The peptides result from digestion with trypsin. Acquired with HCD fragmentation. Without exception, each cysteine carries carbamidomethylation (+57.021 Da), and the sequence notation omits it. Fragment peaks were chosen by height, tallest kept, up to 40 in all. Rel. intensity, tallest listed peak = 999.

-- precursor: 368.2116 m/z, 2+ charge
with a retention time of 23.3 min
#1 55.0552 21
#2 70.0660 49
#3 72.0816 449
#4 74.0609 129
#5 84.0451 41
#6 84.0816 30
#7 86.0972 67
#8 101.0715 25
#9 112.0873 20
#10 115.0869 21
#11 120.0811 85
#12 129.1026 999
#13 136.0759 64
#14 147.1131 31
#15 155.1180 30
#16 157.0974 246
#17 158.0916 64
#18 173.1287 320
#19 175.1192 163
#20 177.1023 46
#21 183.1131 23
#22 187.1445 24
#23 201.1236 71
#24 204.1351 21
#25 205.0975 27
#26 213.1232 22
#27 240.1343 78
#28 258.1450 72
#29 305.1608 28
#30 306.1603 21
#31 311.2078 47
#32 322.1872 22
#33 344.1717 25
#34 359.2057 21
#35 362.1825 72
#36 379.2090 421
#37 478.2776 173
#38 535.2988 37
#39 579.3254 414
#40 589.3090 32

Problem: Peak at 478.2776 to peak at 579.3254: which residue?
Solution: Gap: 101.0478 | Match: threonine (T) | Residue mass: 101.0477

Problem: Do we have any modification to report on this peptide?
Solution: No.

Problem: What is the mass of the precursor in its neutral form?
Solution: Computed: 734.409 Da. Method: (m/z − 1.00728) × 2.

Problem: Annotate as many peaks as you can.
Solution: 175.1192 = y1 +R, 322.1872 = y2 +F, 379.2090 = y3 +G, 478.2776 = y4 +V, 579.3254 = y5 +T, 157.0974 = b2 +GV, 258.1450 = b3 +T, 158.0916 = y1-NH3, 305.1608 = y2-NH3, 362.1825 = y3-NH3, 240.1343 = b3-H2O, 129.1026 = a2, 359.2057 = prec-H2O 2+, 173.1287 = int(VT-CO), 177.1023 = int(GF-CO), 183.1131 = int(VT-H2O), 201.1236 = int(VT), 205.0975 = int(GF), 72.0816 = immonium V, 74.0609 = immonium T, 112.0873 = immonium R-NH3, 120.0811 = immonium F

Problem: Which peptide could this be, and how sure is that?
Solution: GVTVGFR (prob. 99%)

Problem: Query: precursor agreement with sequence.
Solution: The m/z should be 368.2110 in theory, so the error is +1.5 ppm.

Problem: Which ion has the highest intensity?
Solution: At m/z 129.1026: a2, corresponding to the first 2 residues (GV), charge 1+, minus CO.